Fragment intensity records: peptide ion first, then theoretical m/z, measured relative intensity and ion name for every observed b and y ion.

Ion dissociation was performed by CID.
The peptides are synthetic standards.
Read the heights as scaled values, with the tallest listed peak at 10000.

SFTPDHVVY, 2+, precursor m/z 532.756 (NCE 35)
BEGIN PEAKS
182.081 → 4756 [y1+]
235.108 → 2091 [b2+]
259.142 → 47 [y4++]
281.150 → 859 [y2+]
336.155 → 2432 [b3+]
343.151 → 35 [b6++]
365.182 → 124 [y6++]
380.218 → 102 [y3+]
392.685 → 229 [b7++]
415.706 → 2622 [y7++]
433.208 → 4197 [b4+]
442.219 → 6167 [b8++]
489.240 → 271 [y8++]
517.277 → 210 [y4+]
548.235 → 144 [b5+]
632.304 → 232 [y5+]
685.294 → 118 [b6+]
729.357 → 5913 [y6+]
784.362 → 1346 [b7+]
830.404 → 5190 [y7+]
883.431 → 10000 [b8+]
977.473 → 43 [y8+]
END PEAKS

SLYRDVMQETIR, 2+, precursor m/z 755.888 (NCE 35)
BEGIN PEAKS
288.203 → 687 [y2+]
364.187 → 243 [b3+]
367.695 → 136 [b6++]
389.200 → 4531 [y6++]
389.251 → 4531 [y3+]
433.215 → 215 [b7++]
496.247 → 198 [y8++]
497.245 → 381 [b8++]
518.293 → 1744 [y4+]
520.288 → 2101 [b4+]
561.766 → 348 [b9++]
574.298 → 1078 [y9++]
612.290 → 768 [b10++]
635.315 → 7588 [b5+]
646.352 → 3640 [y5+]
655.830 → 2223 [y10++]
668.832 → 352 [b11++]
712.372 → 1241 [y11++]
734.383 → 6699 [b6+]
777.392 → 5908 [y6+]
865.424 → 3801 [b7+]
876.461 → 10000 [y7+]
991.488 → 8989 [y8+]
993.482 → 3711 [b8+]
1122.525 → 7480 [b9+]
1147.589 → 172 [y9+]
1223.573 → 2668 [b10+]
1310.652 → 84 [y10+]
1336.657 → 3313 [b11+]
1423.736 → 8 [y11+]
END PEAKS

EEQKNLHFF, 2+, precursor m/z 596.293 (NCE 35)
BEGIN PEAKS
258.127 → 265 [b4++]
259.092 → 426 [b2+]
282.152 → 88 [y4++]
313.155 → 5005 [y2+]
339.174 → 112 [y5++]
387.151 → 341 [b3+]
403.221 → 617 [y6++]
440.220 → 4412 [b7++]
450.214 → 2720 [y3+]
467.251 → 2467 [y7++]
513.754 → 10000 [b8++]
515.246 → 973 [b4+]
531.772 → 1700 [y8++]
629.289 → 117 [b5+]
677.341 → 2708 [y5+]
742.373 → 983 [b6+]
805.436 → 1318 [y6+]
879.432 → 3970 [b7+]
933.494 → 520 [y7+]
1026.500 → 483 [b8+]
1062.537 → 427 [y8+]
END PEAKS

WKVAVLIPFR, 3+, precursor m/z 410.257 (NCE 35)
BEGIN PEAKS
158.094 → 5 [b2++]
175.119 → 93 [y1+]
210.124 → 2490 [y3++]
243.147 → 8 [b4++]
266.666 → 770 [y4++]
292.681 → 187 [b5++]
315.182 → 662 [b2+]
322.187 → 402 [y2+]
323.208 → 322 [y5++]
349.223 → 1097 [b6++]
405.765 → 6 [b7++]
414.250 → 21 [b3+]
419.240 → 10000 [y3+]
454.292 → 52 [b8++]
457.795 → 54 [y8++]
485.287 → 51 [b4+]
521.842 → 131 [y9++]
532.324 → 750 [y4+]
584.355 → 682 [b5+]
645.408 → 161 [y5+]
697.440 → 3162 [b6+]
810.524 → 825 [b7+]
END PEAKS